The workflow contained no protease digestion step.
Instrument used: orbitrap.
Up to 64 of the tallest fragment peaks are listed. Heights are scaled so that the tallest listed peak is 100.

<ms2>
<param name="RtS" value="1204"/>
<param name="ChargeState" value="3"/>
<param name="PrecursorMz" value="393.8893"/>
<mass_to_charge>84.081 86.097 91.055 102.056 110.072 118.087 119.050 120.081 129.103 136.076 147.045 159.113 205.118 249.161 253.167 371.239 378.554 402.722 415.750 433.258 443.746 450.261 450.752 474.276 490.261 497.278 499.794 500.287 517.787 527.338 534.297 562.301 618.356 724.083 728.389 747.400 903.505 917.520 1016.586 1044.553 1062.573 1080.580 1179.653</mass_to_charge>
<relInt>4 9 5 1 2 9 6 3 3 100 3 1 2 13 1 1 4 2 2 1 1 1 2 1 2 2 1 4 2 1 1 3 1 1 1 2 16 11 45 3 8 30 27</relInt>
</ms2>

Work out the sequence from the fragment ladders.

The precursor has m/z 393.8893 and charge 3+, which gives a neutral mass of 1178.646 Da.

y series, C-terminal end first, starting from the mass of water plus a proton (19.018):
y1 118.087: +99.069 = V
y2 205.118: +87.031 = S
y4 490.261: +285.143 = a gap that may be E + R, or V + W (this step gives no order)
y5 618.356: +128.095 = K
y6 747.400: +129.044 = E
y7 903.505: +156.105 = R
y8 1016.586: +113.081 = L/I
From the final y ion to the whole peptide (MH+): 163.07 = Y

Starting from a proton (1.007), the b series reads from the N-terminus:
b 433.258: +432.251 = residues left unassigned
b 562.301: +129.043 = E
b 1062.573: +500.272 = residues left unassigned
Remainder from the last b ion to MH+ minus water: 99.07 = V

So far the sequence reads YLREK[gap 285.143]SV, with masses in place of the unread parts. Read L as L or I.

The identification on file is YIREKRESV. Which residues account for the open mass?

285.143 = RE (calculated 285.144)
The whole peptide comes to 1178.641 Da, against 1178.646 measured.

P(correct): 99%
Fragment ions:
- Imm-K-NH3, 84.081
- Imm-L/I, 86.097
- Imm-E, 102.056
- y1, 118.087
- Imm-Y, 136.076
- y2, 205.118
- a2, 249.161
- b3, 433.258
- y7-NH3++, 443.746
- y4, 490.261
- y8-H2O++, 499.794
- y8-NH3++, 500.287
- b4, 562.301
- y5, 618.356
- y6, 747.400
- y7, 903.505
- y8, 1016.586
- b8-H2O, 1044.553
- b8, 1062.573
- precursor, 1179.653